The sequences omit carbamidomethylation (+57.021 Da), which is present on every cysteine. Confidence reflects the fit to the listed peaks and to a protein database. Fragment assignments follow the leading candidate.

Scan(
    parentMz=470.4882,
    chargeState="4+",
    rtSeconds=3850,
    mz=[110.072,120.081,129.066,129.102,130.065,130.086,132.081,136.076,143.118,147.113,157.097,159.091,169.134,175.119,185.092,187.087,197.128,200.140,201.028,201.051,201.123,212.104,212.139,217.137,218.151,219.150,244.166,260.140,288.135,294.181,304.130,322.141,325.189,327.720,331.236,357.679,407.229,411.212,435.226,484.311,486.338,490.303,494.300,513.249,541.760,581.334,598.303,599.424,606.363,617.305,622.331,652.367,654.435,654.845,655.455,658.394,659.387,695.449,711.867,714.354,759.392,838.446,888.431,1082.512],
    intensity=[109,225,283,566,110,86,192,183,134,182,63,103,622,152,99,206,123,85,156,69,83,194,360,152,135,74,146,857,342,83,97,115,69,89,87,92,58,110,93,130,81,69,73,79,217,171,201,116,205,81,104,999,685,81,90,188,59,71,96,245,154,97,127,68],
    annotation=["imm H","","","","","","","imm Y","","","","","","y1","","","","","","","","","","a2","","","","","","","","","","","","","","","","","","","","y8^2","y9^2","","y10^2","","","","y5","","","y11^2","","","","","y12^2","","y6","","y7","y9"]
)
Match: IMDPNIIGHEHYNVAR
Reliability: near certain
Next best: none close
Calculated mass: 1877.9207 Da
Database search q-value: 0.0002
Protein: ATP synthase subunit beta (GEV33_008295, A0A8J6HHL0)

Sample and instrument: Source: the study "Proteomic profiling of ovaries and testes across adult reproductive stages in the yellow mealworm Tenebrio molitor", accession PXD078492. The origin of the sample is Tenebrio molitor. The study profiles the proteomes of adult yellow mealworm gonads to follow reproductive ageing. Ovaries and testes were taken from one eclosion cohort at 1, 20 and 50 days after eclosion: newly emerged adults, peak oviposition and post-peak. Sample details: material: ovary; time: 1 days post-eclosion. Protein digestion was performed with trypsin. The spectra come from Q Exactive HF, and fragmentation was by HCD.